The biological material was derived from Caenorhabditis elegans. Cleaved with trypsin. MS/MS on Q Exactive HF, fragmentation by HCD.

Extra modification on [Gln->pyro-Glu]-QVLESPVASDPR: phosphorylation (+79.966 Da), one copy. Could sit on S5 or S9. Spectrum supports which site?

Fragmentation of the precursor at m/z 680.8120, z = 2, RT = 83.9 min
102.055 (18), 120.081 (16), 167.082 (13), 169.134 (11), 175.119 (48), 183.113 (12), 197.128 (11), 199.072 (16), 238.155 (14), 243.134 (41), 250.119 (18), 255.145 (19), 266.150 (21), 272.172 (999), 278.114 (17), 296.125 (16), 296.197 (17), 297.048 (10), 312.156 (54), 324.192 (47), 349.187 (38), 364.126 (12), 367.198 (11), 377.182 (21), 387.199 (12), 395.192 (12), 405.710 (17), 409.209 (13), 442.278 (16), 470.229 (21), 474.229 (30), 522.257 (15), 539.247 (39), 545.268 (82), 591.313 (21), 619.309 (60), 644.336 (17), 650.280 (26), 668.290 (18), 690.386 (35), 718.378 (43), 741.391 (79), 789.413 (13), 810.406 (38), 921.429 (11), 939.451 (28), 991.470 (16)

A fit to y4 at 474.229, y5 at 545.268 and y7 at 741.391 is obtained with S5 and not with S9. [Gln->pyro-Glu]-QVLES[Phospho]PVASDPR, modified at S5.

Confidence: 0.99
Ions assigned:
  175.119 y1
  272.172 y2
  387.199 y3
  474.229 y4
  545.268 y5
  644.336 y6
  741.391 y7
  324.192 b3
  255.145 y2-NH3
  810.406 y8-H3PO4
  405.710 y8-H3PO4++
  939.451 y9-H3PO4
  470.229 y9-H3PO4++
  522.257 b5-H3PO4
  619.309 b6-H3PO4
  718.378 b7-H3PO4
  789.413 b8-H3PO4
  991.470 b10-H3PO4
  183.113 a2
  296.197 a3
  169.134 int PV-CO
  197.128 int PV
  243.134 int LE
  297.048 int ES[Phospho]
  364.126 int S[Phospho]PV
  102.055 immonium E